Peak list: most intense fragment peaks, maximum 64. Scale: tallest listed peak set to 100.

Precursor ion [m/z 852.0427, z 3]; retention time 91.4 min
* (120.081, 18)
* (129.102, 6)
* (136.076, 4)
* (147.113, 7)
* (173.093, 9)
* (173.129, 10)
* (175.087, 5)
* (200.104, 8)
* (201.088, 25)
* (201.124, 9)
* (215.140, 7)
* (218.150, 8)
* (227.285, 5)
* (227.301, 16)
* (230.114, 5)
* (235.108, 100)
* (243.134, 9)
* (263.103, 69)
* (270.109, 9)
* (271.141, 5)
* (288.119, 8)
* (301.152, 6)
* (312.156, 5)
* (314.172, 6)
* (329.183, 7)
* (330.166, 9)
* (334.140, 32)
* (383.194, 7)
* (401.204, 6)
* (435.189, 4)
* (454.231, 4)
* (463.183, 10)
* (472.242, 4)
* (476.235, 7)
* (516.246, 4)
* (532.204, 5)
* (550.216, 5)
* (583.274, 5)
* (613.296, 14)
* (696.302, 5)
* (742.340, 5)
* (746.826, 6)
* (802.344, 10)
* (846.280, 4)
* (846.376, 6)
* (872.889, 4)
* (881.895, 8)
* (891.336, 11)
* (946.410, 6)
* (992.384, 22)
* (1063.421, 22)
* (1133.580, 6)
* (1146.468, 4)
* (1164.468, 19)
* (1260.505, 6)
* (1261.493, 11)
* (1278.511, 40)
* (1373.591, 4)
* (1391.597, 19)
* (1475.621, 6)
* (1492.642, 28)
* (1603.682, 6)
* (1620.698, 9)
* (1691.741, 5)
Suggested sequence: DFAESLEAAQTLNTATC[+45.9877]EHEEAK
ID confidence: 99%
Molecular formula: C105H164N28O42S2; Share of listed intensity explained: 89%; Observed mass: 2553.106 Da
Explained peaks: 120.081 immonium F; 129.102 y(1)-H2O; 147.113 y(1); 173.093 internal-TA; 200.104 internal-AQ; 201.088 internal-AE; 201.124 y(2)-NH3; 215.140 internal-TL; 218.150 y(2); 230.114 internal-QT; 235.108 a(2); 243.134 internal-LE; 263.103 b(2); 270.109 internal-AES-H2O; 271.141 internal-AAQ; 288.119 internal-AES; 301.152 internal-AQT; 314.172 internal-LEA; 329.183 y(3)-H2O; 330.166 y(3)-NH3; 334.140 b(3); 401.204 internal-AESL; 435.189 a(4); 463.183 b(4); 476.235 y(4); 550.216 b(5); 613.296 y(5); 696.302 y(12)++; 742.340 y(6); 746.826 y(13)++; 802.344 y(14)-NH3++; 846.376 y(15)++; 872.889 y(16)-H2O++; 881.895 y(16)++; 891.336 y(7); 946.410 y(17)++; 992.384 y(8); 1063.421 y(9); 1146.468 y(10)-H2O; 1164.468 y(10); 1260.505 y(11)-H2O; 1261.493 y(11)-NH3; 1278.511 y(11); 1373.591 y(12)-H2O; 1391.597 y(12); 1475.621 y(13)-NH3; 1492.642 y(13); 1603.682 y(14)-NH3; 1620.698 y(14); 1691.741 y(15)

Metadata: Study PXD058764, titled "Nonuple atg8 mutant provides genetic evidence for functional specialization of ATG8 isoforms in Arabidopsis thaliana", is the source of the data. Sampled organism(s): Arabidopsis thaliana. Cleaved with trypsin. Instrument: Orbitrap Exploris 480; fragmentation: HCD.